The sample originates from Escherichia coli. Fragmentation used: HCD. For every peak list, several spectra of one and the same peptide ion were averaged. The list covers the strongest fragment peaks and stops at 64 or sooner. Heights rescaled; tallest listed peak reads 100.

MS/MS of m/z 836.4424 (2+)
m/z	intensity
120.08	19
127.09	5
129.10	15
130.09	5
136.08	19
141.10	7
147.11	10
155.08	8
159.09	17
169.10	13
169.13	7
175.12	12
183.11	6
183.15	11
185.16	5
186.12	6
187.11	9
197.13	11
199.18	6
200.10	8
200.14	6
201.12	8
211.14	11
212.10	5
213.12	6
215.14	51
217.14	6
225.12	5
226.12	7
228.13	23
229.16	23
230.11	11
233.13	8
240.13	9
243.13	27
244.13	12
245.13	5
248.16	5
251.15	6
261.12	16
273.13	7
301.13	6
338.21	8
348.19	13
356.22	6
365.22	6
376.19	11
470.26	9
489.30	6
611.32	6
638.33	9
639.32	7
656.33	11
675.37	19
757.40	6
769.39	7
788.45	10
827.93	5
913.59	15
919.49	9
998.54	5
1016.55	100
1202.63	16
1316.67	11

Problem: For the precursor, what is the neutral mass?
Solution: First m/z − 1.00728, then × 2: 1670.870 Da.

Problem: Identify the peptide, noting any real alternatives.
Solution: EILNWPMIGEQLTK (99%)

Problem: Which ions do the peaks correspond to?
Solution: 147.11 y(1), 248.16 y(2), 489.30 y(4), 675.37 y(6), 788.45 y(7), 919.49 y(8), 1016.55 y(9), 1202.63 y(10), 1316.67 y(11), 243.13 b(2), 356.22 b(3), 470.26 b(4), 129.10 y(1)-18, 130.09 y(1)-17, 998.54 y(9)-18, 225.12 b(2)-18, 338.21 b(3)-18, 638.33 b(5)-18, 215.14 a(2), 827.93 prec-17(2+), 200.14 internal LN-28, 217.14 internal MI-28, 228.13 internal LN, 245.13 internal MI, 273.13 internal NW-28, 301.13 internal NW, 159.09 W immonium

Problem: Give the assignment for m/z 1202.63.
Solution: That's y(10) at m/z 1202.63, in other words the last 10 residues (WPMIGEQLTK), charge 1+.